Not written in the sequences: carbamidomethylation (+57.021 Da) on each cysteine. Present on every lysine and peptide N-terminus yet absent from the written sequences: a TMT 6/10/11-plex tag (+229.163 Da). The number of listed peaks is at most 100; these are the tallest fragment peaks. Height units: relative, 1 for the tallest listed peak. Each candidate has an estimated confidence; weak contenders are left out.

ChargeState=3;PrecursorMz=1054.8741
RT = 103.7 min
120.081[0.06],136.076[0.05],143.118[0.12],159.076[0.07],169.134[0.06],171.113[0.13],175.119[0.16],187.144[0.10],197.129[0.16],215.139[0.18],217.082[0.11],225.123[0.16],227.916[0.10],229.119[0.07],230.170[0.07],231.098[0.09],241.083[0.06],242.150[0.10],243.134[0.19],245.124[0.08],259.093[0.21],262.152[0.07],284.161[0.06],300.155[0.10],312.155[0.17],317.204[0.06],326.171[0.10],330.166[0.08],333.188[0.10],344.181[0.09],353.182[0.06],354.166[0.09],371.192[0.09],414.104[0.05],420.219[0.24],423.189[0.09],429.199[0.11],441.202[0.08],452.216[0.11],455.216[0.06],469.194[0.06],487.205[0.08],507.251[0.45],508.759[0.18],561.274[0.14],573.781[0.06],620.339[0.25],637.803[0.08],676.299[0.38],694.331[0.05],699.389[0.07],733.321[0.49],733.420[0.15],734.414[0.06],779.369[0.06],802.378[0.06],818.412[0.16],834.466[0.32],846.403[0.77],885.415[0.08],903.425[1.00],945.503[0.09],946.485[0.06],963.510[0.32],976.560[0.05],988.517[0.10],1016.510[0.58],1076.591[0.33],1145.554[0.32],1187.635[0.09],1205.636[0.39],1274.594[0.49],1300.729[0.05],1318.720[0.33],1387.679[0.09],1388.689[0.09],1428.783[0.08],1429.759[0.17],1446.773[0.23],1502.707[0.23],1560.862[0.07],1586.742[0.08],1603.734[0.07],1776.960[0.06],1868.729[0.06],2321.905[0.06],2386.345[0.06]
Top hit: SEDDGIGIEELDTLQLELETLLSSASR (prob. 0.99)
Modifications: only the fixed ones | Error: -0.8 ppm | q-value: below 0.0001 | Source protein: Transcriptional adapter 3 (TADA3, O75528) | Location: 33-59 | Residues the ladder does not order: E2-D3, T13-L14
Peak labels: int GI-28 (143.118), int SA (159.076), int GI (171.113), y1 (175.119), int TL-28 (187.144), int TL-18 (197.129), int TL (215.139), int DT (217.082), int IE-18 (225.123), int LD (229.119), intact tag (230.170), int ET (231.098), int EE-18 (241.083), int LQ (242.150), int IE (243.134), y2-17 (245.124), int EE (259.093), y2 (262.152), int GIE (300.155), int LDT-18 (312.155), b1 (317.204), int LET-18 (326.171), int LDT (330.166), y3 (333.188), int LET (344.181), int QLE-18 (353.182), int QLE (371.192), y4 (420.219), int GIEE (429.199), int EELD (487.205), y5 (507.251), b3 (561.274), y6 (620.339), b4 (676.299), b5 (733.321), y7 (733.420), a6 (818.412), y8 (834.466), b6 (846.403), b7-18 (885.415), b7 (903.425), y9-18 (945.503), y9-17 (946.485), y9 (963.510), a8 (988.517), b8 (1016.510), y10 (1076.591), b9 (1145.554), y11-18 (1187.635), y11 (1205.636), b10 (1274.594), y12 (1318.720), b11 (1387.679), b11 13C (1388.689), y13-17 (1429.759), y13 (1446.773), b12 (1502.707)

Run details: The sample under study is from Homo sapiens. Experimental condition: strain: HEK293; material: cell lysate; treatment: anti-myc co-immunoprecipitation (PMP22 bait); extract: anti-myc immunoprecipitate; method: TMT 6-plex, MudPIT LC-MS/MS. Peptides were produced with trypsin as the protease. MS2 fragmentation method: HCD.